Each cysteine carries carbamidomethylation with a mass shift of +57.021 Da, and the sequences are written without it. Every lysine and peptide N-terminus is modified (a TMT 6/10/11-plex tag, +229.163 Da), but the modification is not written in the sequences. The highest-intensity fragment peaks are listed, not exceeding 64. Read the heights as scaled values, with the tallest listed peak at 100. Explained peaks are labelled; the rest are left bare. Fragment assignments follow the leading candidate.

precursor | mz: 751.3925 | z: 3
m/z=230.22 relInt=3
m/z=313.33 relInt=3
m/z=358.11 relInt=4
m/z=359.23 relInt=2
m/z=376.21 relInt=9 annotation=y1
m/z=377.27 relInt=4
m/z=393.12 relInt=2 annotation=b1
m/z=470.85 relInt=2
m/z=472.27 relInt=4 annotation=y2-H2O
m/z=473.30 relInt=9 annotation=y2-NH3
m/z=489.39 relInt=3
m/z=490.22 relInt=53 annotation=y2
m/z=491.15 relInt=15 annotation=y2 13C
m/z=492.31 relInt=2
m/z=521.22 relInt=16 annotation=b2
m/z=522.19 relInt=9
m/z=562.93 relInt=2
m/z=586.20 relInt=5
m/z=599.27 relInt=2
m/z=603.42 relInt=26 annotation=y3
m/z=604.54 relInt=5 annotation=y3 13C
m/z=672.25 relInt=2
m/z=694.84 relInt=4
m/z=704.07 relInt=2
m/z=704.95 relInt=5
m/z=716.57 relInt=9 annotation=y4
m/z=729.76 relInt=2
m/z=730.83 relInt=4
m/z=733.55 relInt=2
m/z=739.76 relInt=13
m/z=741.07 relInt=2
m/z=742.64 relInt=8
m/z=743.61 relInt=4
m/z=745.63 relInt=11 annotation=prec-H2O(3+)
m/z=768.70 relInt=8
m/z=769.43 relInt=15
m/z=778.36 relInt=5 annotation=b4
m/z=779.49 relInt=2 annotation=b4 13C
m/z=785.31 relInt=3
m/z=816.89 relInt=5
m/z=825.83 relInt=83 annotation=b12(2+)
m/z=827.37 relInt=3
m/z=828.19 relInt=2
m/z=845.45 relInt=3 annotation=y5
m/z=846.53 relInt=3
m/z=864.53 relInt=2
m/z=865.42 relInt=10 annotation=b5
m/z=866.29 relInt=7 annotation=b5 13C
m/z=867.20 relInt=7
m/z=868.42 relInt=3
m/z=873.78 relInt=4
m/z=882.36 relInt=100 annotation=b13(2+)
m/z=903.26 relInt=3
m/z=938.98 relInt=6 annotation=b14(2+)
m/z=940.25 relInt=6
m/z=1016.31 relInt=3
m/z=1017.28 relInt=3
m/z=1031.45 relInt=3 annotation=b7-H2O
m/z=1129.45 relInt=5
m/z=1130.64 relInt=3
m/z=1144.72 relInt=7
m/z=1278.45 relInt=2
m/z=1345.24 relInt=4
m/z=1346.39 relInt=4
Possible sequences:
1. YQPCSPSTQEELINK, 99%
Mods: only the fixed ones | Molecular formula: C92[13C]8H160N22[15N]2O32S | Monoisotopic mass: 2251.1560 Da | Error: -0.2 ppm | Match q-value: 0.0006 | Source protein: Elongation factor G, mitochondrial (Gfm1, Q8K0D5)

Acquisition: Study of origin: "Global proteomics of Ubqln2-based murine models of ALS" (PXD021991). Organisms in this study: Homo sapiens and Mus musculus. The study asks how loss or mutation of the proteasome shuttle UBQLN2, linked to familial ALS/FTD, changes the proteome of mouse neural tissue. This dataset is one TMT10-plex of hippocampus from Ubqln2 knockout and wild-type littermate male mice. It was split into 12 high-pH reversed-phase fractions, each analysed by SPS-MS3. Proteolytic enzyme: trypsin. These are CID spectra. Low-resolution MS/MS; allow 0.5 m/z on fragment masses.